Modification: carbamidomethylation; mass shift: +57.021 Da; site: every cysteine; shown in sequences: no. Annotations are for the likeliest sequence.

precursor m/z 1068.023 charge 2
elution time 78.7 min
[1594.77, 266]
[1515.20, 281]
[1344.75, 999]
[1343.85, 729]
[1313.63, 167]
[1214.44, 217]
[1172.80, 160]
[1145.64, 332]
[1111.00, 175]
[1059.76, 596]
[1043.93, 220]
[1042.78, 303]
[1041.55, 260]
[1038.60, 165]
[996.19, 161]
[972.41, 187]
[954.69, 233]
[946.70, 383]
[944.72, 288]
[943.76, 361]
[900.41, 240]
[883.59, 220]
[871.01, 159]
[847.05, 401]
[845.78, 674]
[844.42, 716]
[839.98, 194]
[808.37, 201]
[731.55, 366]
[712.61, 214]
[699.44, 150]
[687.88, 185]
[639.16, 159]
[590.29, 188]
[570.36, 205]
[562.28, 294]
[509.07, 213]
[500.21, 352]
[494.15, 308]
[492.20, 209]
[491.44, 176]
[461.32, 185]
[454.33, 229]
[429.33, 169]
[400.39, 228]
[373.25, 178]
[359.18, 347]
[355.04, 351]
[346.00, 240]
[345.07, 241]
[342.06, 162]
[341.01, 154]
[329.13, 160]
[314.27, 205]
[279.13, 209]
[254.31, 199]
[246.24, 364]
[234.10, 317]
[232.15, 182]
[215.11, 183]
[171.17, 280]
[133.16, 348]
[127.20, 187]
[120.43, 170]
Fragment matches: 246.24 is y(2) | 359.18 is y(3) | 731.55 is y(7) | 844.42 is y(8) | 943.76 is y(9) | 1042.78 is y(10) | 1343.85 is y(13) | 845.78 is y(16)(2+) | 345.07 is b(3) | 1043.93 is y(10) 13C
Call: LACTCSVGDEVVLDGEALVK (prob. 90%)
Intensity explained: 25%
From protein: 3-hydroxybutyryl-CoA dehydratase (croR, A0A1S1NVD2)
Residues: 119-138
Organism: Methylorubrum extorquens
Residues the ladder does not order: L1-C3, C5-V7, G8-E10, D14-A17, V19-K20

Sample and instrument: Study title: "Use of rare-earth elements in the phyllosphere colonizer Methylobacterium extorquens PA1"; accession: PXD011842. Source organism: Methylorubrum extorquens PA1. Digested with trypsin. MS2 spectra: HCD, acquired on Orbitrap Fusion. Fragment tolerance: 0.5 m/z.